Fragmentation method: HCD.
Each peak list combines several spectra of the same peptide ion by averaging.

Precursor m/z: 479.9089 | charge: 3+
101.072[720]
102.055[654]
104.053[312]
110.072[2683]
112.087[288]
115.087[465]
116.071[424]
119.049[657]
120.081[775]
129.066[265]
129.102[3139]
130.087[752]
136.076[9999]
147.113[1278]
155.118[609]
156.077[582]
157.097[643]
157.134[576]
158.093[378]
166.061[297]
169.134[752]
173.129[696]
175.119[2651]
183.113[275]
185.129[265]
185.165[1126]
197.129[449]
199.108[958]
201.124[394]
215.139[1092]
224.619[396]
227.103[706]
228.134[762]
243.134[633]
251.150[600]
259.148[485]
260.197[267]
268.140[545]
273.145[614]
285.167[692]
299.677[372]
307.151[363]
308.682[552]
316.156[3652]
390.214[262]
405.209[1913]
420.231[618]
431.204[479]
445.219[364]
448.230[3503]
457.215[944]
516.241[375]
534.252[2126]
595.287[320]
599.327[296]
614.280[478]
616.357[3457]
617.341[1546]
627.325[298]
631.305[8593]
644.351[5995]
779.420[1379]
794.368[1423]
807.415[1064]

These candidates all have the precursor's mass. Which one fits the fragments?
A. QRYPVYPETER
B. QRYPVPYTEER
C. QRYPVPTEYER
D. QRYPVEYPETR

QRYPVYPETER, listed as A.

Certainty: very strong
Peaks accounted for:
136.076 immonium Y
631.305 y5
644.351 b5
316.156 y5²⁺
448.230 b3
616.357 a5
175.119 y1
534.252 y4
405.209 y3
794.368 y6
779.420 a6
807.415 b6
199.108 internal PE-CO
169.134 internal PV-CO
101.072 a1
227.103 internal PE
285.167 b2
102.055 immonium E
420.231 a3
273.145 b4²⁺
268.140 b2-NH3
431.204 b3-NH3
614.280 y5-NH3
197.129 internal PV
224.619 b3²⁺
158.093 y1-NH3
516.241 y4-H2O
307.151 y5-H2O²⁺
627.325 b5-NH3
112.087 immonium R-NH3